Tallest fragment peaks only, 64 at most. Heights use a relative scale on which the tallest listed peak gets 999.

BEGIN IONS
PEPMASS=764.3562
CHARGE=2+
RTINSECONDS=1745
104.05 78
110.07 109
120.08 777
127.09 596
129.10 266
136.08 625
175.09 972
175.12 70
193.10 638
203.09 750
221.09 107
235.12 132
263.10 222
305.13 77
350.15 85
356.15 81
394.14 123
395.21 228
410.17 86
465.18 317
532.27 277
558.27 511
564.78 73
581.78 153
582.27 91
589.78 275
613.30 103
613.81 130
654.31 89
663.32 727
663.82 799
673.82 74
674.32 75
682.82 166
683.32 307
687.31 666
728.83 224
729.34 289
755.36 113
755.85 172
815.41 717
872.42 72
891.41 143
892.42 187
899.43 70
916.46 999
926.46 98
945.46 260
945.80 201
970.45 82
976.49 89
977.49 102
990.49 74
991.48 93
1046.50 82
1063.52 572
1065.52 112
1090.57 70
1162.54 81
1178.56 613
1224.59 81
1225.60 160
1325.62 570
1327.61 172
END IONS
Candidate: AMFDFTKEYGRY
Reliability: 0.99
Formula: C71H98N16O20S | Precursor error: +7.5 ppm | Bonds covered: 10 of 11 | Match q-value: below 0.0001 | Organism: Acididesulfobacillus acetoxydans | Residues whose order the peaks leave open: G10-R11
Fragment matches: 104.05 [imm(M)]; 120.08 [imm(F)]; 136.08 [imm(Y)]; 175.09 [a2]; 193.10 [internal-YG-28]; 203.09 [b2]; 221.09 [internal-YG]; 263.10 [internal-FD]; 350.15 [b3]; 395.21 [y3]; 410.17 [internal-FDF]; 465.18 [b4]; 532.27 [y8(2+)]; 558.27 [y4]; 589.78 [y9(2+)]; 654.31 [y10-18(2+)]; 663.32 [y10(2+)]; 663.82 [y10(2+) 13C]; 673.82 [b11(2+)]; 674.32 [b11(2+) 13C]; 687.31 [y5]; 728.83 [y11(2+)]; 729.34 [y11(2+) 13C]; 815.41 [y6]; 899.43 [y7-17]; 916.46 [y7]; 970.45 [b8]; 1046.50 [y8-17]; 1063.52 [y8]; 1178.56 [y9]; 1325.62 [y10]

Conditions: Organism(s): Acididesulfobacillus acetoxydans. Sample conditions: strain: DSM 29876; material: cells; medium: anoxic basal medium with glycerol and yeast extract; time: mid-exponential phase; treatment: nitrate as electron acceptor (20 mM nitrate). Enzymatic digestion was performed using trypsin. The instrument in this experiment was Orbitrap Exploris 480; ions were fragmented by HCD.